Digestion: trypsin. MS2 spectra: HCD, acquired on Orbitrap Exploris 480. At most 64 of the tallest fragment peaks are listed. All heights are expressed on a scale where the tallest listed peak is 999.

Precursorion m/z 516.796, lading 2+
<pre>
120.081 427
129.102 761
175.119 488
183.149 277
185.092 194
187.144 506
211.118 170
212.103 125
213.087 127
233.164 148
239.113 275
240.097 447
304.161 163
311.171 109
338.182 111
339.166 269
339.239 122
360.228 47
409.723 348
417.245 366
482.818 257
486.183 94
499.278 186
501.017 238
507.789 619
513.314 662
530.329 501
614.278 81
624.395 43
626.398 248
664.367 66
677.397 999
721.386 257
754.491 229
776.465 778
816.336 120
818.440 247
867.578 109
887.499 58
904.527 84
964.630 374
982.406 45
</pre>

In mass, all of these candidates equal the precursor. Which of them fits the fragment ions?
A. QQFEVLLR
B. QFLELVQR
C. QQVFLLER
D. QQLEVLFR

Choice C (QQVFLLER).

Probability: 99%
Interpreted peaks: [(120.081, "imm. F"), (175.119, "y(1)"), (239.113, "b(2)-H2O"), (240.097, "b(2)-NH3"), (304.161, "y(2)"), (338.182, "b(3)-H2O"), (339.166, "b(3)-NH3"), (360.228, "internal-VFL"), (417.245, "y(3)"), (507.789, "precursor-H2O(2+)"), (530.329, "y(4)"), (677.397, "y(5)"), (776.465, "y(6)"), (887.499, "y(7)-NH3"), (904.527, "y(7)")]